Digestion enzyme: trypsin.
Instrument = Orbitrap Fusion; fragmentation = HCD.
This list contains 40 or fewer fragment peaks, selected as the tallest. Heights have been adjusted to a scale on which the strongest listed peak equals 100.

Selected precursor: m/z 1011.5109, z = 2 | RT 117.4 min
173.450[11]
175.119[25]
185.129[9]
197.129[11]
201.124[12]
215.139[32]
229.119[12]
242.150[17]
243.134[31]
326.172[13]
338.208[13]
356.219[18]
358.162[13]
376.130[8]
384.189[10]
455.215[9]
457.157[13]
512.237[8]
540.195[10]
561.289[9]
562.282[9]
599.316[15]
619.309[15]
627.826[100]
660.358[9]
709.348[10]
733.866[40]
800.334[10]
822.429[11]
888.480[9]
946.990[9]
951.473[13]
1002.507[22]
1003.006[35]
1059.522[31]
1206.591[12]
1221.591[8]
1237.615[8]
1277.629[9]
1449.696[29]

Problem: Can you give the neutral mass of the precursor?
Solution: The neutral mass is 2021.007 Da, from (m/z − 1.00728) × 2.

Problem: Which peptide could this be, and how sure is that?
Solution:
- EILAEPDFREIFNC[Carbamidomethyl]IR - confident, 99%

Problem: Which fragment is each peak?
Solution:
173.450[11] unknown
175.119[25] y_1
185.129[9] int(LA)
197.129[11] unknown
201.124[12] unknown
215.139[32] a_2
229.119[12] unknown
242.150[17] unknown
243.134[31] b_2
326.172[13] unknown
338.208[13] b_3-H2O
356.219[18] b_3
358.162[13] unknown
376.130[8] unknown
384.189[10] unknown
455.215[9] unknown
457.157[13] unknown
512.237[8] unknown
540.195[10] unknown
561.289[9] unknown
562.282[9] y_4
599.316[15] unknown
619.309[15] y_9-NH3 2+
627.826[100] y_9 2+
660.358[9] unknown
709.348[10] y_5
733.866[40] y_11 2+
800.334[10] unknown
822.429[11] y_6
888.480[9] unknown
946.990[9] y_15 2+
951.473[13] y_7
1002.507[22] prec-H2O 2+
1003.006[35] prec-NH3 2+
1059.522[31] unknown
1206.591[12] unknown
1221.591[8] unknown
1237.615[8] y_9-NH3
1277.629[9] unknown
1449.696[29] y_11-NH3

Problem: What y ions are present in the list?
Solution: y1, y4, y5, y6, y7, y9, y11 and y15.

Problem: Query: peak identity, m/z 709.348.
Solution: m/z 709.348 is labelled y_5, which refers to the last 5 residues (FNCIR), charge 1+.